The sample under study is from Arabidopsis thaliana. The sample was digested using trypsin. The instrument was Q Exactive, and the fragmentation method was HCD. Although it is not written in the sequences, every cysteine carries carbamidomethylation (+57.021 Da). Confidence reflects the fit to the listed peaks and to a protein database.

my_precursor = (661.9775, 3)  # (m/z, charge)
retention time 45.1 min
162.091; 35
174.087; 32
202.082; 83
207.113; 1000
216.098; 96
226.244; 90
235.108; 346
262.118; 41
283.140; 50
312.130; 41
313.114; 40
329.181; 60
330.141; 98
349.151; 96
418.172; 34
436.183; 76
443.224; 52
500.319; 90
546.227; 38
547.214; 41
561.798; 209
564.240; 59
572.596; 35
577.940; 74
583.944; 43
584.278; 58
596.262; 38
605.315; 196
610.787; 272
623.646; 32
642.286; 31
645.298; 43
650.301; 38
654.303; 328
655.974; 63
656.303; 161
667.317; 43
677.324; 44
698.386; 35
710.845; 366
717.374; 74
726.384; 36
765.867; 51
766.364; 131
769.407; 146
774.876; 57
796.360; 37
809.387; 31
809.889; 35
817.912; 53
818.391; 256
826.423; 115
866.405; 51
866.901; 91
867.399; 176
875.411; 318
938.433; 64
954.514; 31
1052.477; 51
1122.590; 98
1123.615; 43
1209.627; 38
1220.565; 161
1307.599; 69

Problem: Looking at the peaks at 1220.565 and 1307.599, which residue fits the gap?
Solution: The gap comes to 87.034. The residue that fits is serine (S), residue mass 87.032.

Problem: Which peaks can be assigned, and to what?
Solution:
- 174.087: internal NS-CO
- 202.082: internal NS
- 207.113: a2
- 216.098: internal SQ
- 235.108: b2
- 262.118: internal FN
- 283.140: internal PAN
- 312.130: internal NSQ-H2O
- 329.181: internal SQL
- 330.141: internal NSQ
- 349.151: b3
- 418.172: b4-H2O
- 436.183: b4
- 443.224: internal NSQL
- 500.319: y4
- 546.227: b5-H2O
- 547.214: b5-NH3
- 561.798: y11-H3PO4^2+
- 564.240: b5
- 583.944: y16^3+
- 584.278: y16^3+ isotope
- 605.315: y12-H3PO4^2+
- 610.787: y11^2+
- 645.298: y12-H2O^2+
- 654.303: y12^2+
- 655.974: p-H2O^3+
- 656.303: p-NH3^3+
- 667.317: y5
- 677.324: b6
- 698.386: y6-H3PO4
- 710.845: y13^2+
- 765.867: y14-H2O^2+
- 766.364: y14-NH3^2+
- 774.876: y14^2+
- 796.360: y6
- 809.387: y15-H2O^2+
- 809.889: y15-H2O^2+ isotope
- 818.391: y15^2+
- 826.423: y16-H3PO4^2+
- 866.405: y16-H2O^2+
- 866.901: y16-NH3^2+
- 867.399: y7
- 875.411: y16^2+
- 938.433: y8
- 1052.477: y9
- 1122.590: y11-H3PO4
- 1209.627: y12-H3PO4
- 1220.565: y11
- 1307.599: y12

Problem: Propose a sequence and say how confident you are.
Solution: SFNSQLSPANAAES(+79.97)PQKK
ID confidence: confident